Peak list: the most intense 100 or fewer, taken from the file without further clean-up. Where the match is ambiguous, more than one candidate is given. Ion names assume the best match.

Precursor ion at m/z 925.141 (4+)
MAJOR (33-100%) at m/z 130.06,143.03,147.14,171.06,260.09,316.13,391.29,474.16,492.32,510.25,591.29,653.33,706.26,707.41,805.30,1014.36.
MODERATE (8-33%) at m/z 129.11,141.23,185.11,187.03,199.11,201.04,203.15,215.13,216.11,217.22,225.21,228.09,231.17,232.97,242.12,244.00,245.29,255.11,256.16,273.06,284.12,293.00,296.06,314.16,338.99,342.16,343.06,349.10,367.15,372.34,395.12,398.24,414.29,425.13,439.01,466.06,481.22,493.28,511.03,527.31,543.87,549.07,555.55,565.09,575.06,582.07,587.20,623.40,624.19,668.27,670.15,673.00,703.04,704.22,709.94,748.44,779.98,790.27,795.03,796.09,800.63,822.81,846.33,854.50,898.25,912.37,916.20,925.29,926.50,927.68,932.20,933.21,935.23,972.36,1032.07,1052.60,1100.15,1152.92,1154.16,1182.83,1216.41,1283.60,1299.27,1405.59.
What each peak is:
ion	m/z
y1	147.14
y2	260.09
y3	391.29
y4	492.32
y5	591.29
y6	706.26
y7	805.30
y8	972.36
y9++	543.87
y23++	1299.27
b2	171.06
b3	284.12
b4	398.24
b5	527.31
b11	1216.41
y1-H2O	129.11
y2-H2O	242.12
b5-NH3	510.25
a2	143.03
a3	256.16
y4 isotope	493.28
y6 isotope	707.41
Likeliest peptide: GIINEDDDNDDIMLAADHDLGDDENS[Phospho]VDVTMLK
Confidence: very high, 99%
Modifications: phosphorylation on S26
Intensity explained: 32%
Cleavages seen: 15 of 32
Protein: WD repeat and HMG-box DNA-binding protein 1 (Wdhd1, P59328)
Location: 352-384
Organism: Mus musculus
Neutral mass: 3696.535 Da
Residues the ladder does not order: G1-I2, D6-D10, I12-E24

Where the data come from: Sample organism: Mus musculus. Sample details: material: endothelial cells; extract: phosphopeptide enrichment, TiO2. Instrument | Orbitrap Fusion Lumos. Low-resolution MS/MS; allow 0.5 m/z on fragment masses.